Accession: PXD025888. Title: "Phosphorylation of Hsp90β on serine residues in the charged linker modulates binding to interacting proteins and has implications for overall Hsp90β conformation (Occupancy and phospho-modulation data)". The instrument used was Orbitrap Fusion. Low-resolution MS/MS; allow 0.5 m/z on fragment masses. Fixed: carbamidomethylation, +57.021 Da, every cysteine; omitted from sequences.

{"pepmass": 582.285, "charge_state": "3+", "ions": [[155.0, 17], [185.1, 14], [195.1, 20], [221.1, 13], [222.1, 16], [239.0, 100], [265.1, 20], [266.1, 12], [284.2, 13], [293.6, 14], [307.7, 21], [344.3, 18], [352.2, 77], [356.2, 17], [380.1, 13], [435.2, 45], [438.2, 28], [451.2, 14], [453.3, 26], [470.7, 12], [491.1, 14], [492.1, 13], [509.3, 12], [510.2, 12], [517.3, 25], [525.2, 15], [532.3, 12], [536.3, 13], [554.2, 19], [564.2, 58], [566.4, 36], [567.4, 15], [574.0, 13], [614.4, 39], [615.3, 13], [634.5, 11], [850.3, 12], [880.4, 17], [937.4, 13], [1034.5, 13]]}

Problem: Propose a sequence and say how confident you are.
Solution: GPQHPPPPSGPEEPGEK(+8.01), probability 0.99

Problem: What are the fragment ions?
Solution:
- y(2), 284.2
- y(4), 438.2
- y(8), 850.3
- y(9), 937.4
- y(10), 1034.5
- y(11)++, 566.4
- b(5), 517.3
- b(6), 614.4
- b(6)++, 307.7
- b(7)++, 356.2
- b(3)-H2O, 265.1
- y(1) or b(2), 155.0
- b(11)++ or y(15)-H2O+++, 525.2
- b(6) iso1, 615.3

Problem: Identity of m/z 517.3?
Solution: The peak at m/z 517.3 is assigned to b(5), which represents the first 5 residues (GPQHP), charge 1+.